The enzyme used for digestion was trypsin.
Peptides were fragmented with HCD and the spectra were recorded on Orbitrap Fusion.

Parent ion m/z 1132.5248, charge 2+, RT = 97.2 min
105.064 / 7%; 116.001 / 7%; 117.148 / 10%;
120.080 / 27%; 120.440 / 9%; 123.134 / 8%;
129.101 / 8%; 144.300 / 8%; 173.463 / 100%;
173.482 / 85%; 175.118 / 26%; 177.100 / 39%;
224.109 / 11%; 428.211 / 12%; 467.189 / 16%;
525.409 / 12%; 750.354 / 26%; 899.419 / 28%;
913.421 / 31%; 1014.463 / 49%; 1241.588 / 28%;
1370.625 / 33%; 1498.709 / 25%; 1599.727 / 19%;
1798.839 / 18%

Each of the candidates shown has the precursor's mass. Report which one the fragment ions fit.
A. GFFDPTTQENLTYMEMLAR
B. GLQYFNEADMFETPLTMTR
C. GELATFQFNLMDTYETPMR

The answer is A.

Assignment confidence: 99%
Ion assignments:
- 175.118: y1
- 750.354: y6
- 913.421: y7
- 1014.463: y8
- 1241.588: y10
- 1370.625: y11
- 1498.709: y12
- 1599.727: y13
- 899.419: y15++
- 467.189: b4
- 177.100: a2
- 428.211: internal PTTQ
- 120.080: F immonium